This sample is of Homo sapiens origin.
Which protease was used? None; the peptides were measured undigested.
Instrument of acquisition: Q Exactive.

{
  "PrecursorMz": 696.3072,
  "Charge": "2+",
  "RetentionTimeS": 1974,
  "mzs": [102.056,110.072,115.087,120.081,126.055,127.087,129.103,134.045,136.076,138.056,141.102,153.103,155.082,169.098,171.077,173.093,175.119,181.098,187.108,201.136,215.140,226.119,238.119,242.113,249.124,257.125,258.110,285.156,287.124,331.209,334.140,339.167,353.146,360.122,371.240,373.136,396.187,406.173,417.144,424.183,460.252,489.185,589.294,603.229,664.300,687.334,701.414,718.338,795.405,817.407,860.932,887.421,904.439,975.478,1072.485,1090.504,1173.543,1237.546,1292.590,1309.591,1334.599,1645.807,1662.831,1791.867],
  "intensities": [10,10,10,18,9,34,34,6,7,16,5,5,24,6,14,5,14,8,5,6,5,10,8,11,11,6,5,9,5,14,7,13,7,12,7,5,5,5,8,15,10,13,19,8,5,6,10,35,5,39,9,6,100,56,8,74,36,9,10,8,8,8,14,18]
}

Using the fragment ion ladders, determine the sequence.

With m/z 696.3072 and charge 2+, the precursor has a neutral mass of 1390.600 Da.

Reading from the C-terminal end, the y series starts at water plus a proton (19.018):
y1 175.119: +156.101 = R
y? 331.209: +156.090 = maybe R, or G + V; order not shown
y? 460.252: +129.043 = E
y? 589.294: +129.042 = E
y? 718.338: +129.044 = E
y? 817.407: +99.069 = V
y? 904.439: +87.032 = S
y? 975.478: +71.039 = A
y? 1090.504: +115.026 = D
y? 1237.546: +147.042 = M(+15.99)
y? 1334.599: +97.053 = P
Intact peptide (MH+) less the final y ion: 57.01 = G

b ladder, read from the N-terminal end, beginning with a proton (1.007):
b2 155.082: +154.075 = maybe G + P; order not shown
b4 417.144: +262.062 = maybe D + M(+15.99), or M + M; order not shown

Combined: GPM(+15.99)DASVEEE<gap 156.090>R. These steps give only the mass of each gap.

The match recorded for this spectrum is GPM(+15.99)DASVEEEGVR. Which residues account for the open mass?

The gap of 156.090 is GV, calculated 156.090.
The peptide's calculated mass is 1390.603 Da.

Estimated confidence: 99%
Peaks accounted for: 102.06 -> Imm-E; 127.09 -> a2; 155.08 -> b2; 169.10 -> internal-SV-H2O; 175.12 -> y1; 187.11 -> internal-SV; 238.12 -> b3-CH4SO; 331.21 -> y3; 353.15 -> b4-CH4SO; 360.12 -> internal-PM(+15.99)D; 417.14 -> b4; 424.18 -> b5-CH4SO; 460.25 -> y4; 589.29 -> y5; 718.34 -> y6; 817.41 -> y7; 887.42 -> y8-NH3; 904.44 -> y8; 975.48 -> y9; 1072.49 -> y10-H2O; 1090.50 -> y10; 1173.54 -> y11-CH4SO; 1237.55 -> y11; 1334.60 -> y12